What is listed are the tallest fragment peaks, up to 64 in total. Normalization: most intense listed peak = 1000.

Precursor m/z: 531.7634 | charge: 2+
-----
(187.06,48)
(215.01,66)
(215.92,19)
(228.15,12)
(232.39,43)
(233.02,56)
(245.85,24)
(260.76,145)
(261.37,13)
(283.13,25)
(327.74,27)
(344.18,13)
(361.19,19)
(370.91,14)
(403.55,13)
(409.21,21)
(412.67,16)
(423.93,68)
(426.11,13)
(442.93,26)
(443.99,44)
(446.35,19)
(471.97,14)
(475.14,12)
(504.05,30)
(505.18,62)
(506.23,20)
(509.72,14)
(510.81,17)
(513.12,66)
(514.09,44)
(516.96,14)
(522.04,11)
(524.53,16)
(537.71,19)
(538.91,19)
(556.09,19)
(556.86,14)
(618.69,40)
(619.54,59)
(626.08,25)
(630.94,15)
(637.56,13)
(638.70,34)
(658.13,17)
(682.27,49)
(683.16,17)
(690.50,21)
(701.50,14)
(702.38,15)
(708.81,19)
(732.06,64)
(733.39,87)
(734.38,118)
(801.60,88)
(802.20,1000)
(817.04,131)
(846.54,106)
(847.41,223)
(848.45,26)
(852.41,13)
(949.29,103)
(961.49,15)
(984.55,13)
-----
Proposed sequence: IFYDYDVK [99%]
Chemical formula: C52H71N9O15 | Error: +5.0 ppm | Source protein: AGCS family alanine or glycine:cation symporter (C8U37_104116, A0A2T5INT9) | Protein positions: 454-461 | Species: Trichococcus patagoniensis | Residues the ladder does not order: D4-D6, V7-K8
Assigned peaks:
233.02  a2
245.85  y2
260.76  b2
423.93  b3
802.20  y6
817.04  b6
949.29  y7

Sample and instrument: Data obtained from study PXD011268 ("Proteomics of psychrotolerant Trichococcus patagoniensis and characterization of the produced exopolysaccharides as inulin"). This one is from Trichococcus patagoniensis. Cells lysed by French press; 40 µg protein run briefly on SDS gel, Coomassie stained, reduced and carbamidomethylated, cut into 4 slices, in-gel trypsin digestion; nanoLC–LTQ-Orbitrap XL MS/MS. Digestion protease: trypsin. How were the ions fragmented? By CID. Fragment m/z values are accurate only to about 0.5.